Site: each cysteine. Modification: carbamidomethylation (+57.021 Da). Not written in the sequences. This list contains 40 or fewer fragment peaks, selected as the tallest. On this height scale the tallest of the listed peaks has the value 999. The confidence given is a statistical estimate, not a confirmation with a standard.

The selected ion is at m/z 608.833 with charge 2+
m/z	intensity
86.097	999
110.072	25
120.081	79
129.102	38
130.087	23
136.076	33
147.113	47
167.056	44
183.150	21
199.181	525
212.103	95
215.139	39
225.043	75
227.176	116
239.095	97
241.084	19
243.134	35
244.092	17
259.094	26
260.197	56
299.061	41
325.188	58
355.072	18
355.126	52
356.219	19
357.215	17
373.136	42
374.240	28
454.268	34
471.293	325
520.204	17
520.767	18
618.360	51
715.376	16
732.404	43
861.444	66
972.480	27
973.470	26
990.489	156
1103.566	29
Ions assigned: L/I immonium (86.097); a2 (199.181); y4 (471.293); y8 (990.489); b2 (227.176); internal PN (212.103); F immonium (120.081); y7 (861.444); internal PNI (325.188); y2 (260.197); internal EEN-18 (355.126); y5 (618.360); y1 (147.113); y6 (732.404); internal EEN (373.136); internal IE-28 (215.139); y1-18 (129.102); internal IE (243.134); y4-17 (454.268); y9 (1103.566); y3 (374.240); y8-18 (972.480); internal EE (259.094); y8-17 (973.470); y1-17 (130.087); internal EE-18 (241.084); b3 (356.219); internal EN (244.092); internal EENF (520.204); y3-17 (357.215); y6-17 (715.376)
Possible peptides: {"IIEENFPNIK": 0.50, "IIEENFPNLK": 0.50}
These differ only by I and L, which have the same mass.
Measured neutral mass: 1215.651 Da

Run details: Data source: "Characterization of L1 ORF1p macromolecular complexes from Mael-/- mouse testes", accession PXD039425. The sample comes from Mus musculus. Sample details: strain: C57BL/6; material: testis extract; genotype: Mael knockout; time: 3 months of age; treatment: anti-ORF1p immunoprecipitation; rnase treatment: none. The enzyme used for digestion was trypsin. Acquisition details: instrument Q Exactive, fragmentation HCD.